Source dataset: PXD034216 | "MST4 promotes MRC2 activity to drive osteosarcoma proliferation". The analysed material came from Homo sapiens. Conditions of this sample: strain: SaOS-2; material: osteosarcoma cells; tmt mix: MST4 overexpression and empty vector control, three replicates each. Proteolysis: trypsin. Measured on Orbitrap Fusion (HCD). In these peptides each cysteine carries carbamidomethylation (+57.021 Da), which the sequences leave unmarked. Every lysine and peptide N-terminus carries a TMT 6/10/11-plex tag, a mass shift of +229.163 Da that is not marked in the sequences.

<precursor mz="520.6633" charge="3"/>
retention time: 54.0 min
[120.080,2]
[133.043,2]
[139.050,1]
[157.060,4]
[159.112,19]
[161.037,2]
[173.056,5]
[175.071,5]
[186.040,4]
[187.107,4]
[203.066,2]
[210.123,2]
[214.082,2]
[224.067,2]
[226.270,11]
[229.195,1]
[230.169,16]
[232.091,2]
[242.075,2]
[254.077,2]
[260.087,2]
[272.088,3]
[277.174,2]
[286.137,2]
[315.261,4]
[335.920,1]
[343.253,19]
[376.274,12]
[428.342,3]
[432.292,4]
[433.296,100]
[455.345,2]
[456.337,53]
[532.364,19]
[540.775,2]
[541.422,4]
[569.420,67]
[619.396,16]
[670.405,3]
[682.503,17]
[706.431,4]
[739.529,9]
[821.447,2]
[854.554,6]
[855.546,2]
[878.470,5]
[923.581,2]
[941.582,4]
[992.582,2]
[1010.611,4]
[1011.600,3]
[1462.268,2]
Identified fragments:
* 376.274 = y1
* 433.296 = y2
* 532.364 = y3
* 619.396 = y4
* 706.431 = y5
* 821.447 = y6
* 878.470 = y7
* 343.253 = b1
* 456.337 = b2
* 569.420 = b3
* 682.503 = b4
* 739.529 = b5
* 854.554 = b6
* 941.582 = b7
* 923.581 = b7-H2O
* 1010.611 = b8-H2O
* 315.261 = a1
* 428.342 = a2
* 541.422 = a3
* 157.060 = internal-SS-H2O
* 159.112 = internal-SV-CO
* 173.056 = internal-GN[+0.9840]
* 175.071 = internal-SS
* 187.107 = internal-SV
* 203.066 = internal-N[+0.9840]S
* 242.075 = internal-GN[+0.9840]S-H2O
* 260.087 = internal-GN[+0.9840]S
* 286.137 = internal-IGN[+0.9840]
* 230.169 = cleaved tag
Interpretation: LLIIGN[+0.9840]SSVGK (35%); or LLLIGN[+0.9840]SSVGK (30%); or ILIIGN[+0.9840]SSVGK (30%)
The sequence fits with Ile and with Leu.
Neutral mass: 1558.968 Da